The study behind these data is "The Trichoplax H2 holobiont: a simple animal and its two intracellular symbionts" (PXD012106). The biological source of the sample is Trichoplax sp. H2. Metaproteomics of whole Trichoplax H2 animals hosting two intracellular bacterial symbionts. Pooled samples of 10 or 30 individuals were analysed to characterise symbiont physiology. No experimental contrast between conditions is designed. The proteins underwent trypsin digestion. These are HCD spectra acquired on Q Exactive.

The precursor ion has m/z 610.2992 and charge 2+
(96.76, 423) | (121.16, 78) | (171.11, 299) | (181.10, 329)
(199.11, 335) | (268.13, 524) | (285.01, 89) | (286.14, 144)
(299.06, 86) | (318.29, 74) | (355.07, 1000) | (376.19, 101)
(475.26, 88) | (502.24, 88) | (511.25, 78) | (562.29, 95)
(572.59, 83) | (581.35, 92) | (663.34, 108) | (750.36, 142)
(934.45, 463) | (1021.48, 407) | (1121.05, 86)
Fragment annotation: {"376.19": "y4", "475.26": "y5", "562.29": "y6", "663.34": "y7", "750.36": "y8", "934.45": "y10", "1021.48": "y11", "511.25": "y11 2+", "199.11": "b2", "286.14": "b3", "502.24": "y11-H2O 2+", "181.10": "b2-H2O", "268.13": "b3-H2O", "171.11": "a2"}
Peptide: PTSPSSTSVGSGR, probability 0.99
PTMs: none
Chemical formula: C48H82N16O21
Calculated mass: 1218.5840 Da
Protein: Protein transport protein Sec61 subunit beta (TRIADDRAFT_35611, B3RRE1)
Observed mass: 1218.584 Da